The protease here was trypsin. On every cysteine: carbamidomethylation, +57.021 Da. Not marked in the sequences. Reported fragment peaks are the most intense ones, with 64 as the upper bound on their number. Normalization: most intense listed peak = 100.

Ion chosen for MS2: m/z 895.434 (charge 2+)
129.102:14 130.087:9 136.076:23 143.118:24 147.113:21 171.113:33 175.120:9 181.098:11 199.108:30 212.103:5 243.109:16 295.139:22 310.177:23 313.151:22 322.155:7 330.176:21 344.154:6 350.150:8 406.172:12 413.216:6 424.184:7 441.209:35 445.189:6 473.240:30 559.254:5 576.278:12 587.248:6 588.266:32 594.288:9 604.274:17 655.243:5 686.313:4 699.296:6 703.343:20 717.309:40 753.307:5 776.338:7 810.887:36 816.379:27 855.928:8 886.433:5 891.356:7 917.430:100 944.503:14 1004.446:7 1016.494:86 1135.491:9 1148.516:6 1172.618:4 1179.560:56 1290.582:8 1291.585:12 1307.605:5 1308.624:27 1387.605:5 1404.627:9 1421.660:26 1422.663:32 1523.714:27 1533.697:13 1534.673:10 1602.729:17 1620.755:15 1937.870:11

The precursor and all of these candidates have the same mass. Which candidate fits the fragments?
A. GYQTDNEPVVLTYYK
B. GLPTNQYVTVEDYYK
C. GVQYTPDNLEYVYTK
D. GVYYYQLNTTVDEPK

Answer: B, GLPTNQYVTVEDYYK.

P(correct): 0.99
Peaks accounted for:
m/z 147.113: y1+ +K
m/z 310.177: y2+ +Y
m/z 473.240: y3+ +Y
m/z 588.266: y4+ +D
m/z 717.309: y5+ +E
m/z 816.379: y6+ +V
m/z 917.430: y7+ +T
m/z 1016.494: y8+ +V
m/z 1179.560: y9+ +Y
m/z 1421.660: y11+ +NQ
m/z 171.113: b2+ +GL
m/z 129.102: y1-H2O+
m/z 130.087: y1-NH3+
m/z 699.296: y5-H2O+
m/z 1290.582: y10-NH3+
m/z 1404.627: y11-NH3+
m/z 1602.729: y13-NH3+
m/z 594.288: b6-NH3+
m/z 143.118: a2+
m/z 886.433: prec-H2O++
m/z 181.098: int PT-H2O
m/z 199.108: int PT
m/z 243.109: int NQ
m/z 295.139: int PTN-H2O
m/z 313.151: int PTN
m/z 406.172: int NQY
m/z 441.209: int PTNQ
m/z 604.274: int PTNQY
m/z 703.343: int PTNQYV
m/z 136.076: imm Y
m/z 1422.663: y11+ M+1
Apparently also in the isolation window: WFTPDKLNCENEM[Oxidation]LDCENPTR (3+), giving y1+ 175.120, y6+ 776.338, y8+ 1004.446, b10+ 1291.585, b12+ 1534.673